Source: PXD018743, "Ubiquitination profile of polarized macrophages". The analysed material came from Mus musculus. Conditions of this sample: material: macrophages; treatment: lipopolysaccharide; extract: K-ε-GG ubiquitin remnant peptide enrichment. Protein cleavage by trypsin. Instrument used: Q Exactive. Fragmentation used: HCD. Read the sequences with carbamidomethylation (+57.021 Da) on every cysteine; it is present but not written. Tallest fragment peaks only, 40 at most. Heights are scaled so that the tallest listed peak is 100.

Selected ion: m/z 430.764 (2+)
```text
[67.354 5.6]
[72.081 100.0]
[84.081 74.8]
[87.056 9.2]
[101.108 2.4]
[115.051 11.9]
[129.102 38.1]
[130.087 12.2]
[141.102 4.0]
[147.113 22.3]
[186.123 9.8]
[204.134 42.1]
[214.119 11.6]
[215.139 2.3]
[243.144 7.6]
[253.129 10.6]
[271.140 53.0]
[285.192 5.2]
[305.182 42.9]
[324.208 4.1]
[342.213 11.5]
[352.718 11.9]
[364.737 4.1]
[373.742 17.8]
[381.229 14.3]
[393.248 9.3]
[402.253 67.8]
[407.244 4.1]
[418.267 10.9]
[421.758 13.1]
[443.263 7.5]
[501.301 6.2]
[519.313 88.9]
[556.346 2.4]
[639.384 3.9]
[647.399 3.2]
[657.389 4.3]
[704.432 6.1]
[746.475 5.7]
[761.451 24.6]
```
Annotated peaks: 147.113 -> y1, 204.134 -> y2, 305.182 -> y3, 418.267 -> y4, 519.313 -> y5, 761.451 -> y6, 381.229 -> y6++, 342.213 -> b2, 443.263 -> b3, 556.346 -> b4, 657.389 -> b5, 129.102 -> y1-H2O, 130.087 -> y1-NH3, 186.123 -> y2-H2O, 501.301 -> y5-H2O, 639.384 -> b5-H2O, 421.758 -> prec-H2O++, 215.139 -> TL internal, 72.081 -> imm V, 84.081 -> imm K-NH3, 101.108 -> imm K
Candidate sequences: {"VK[GG]TLTGK": 0.99}
Modifications: a diglycine remnant of ubiquitin on K2
Chemical formula: C37H69N11O12
Monoisotopic mass: 859.5127 Da
Share of listed intensity explained: 68%
Cleavages seen: 6 of 6
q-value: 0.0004
Residues the ladder does not order: none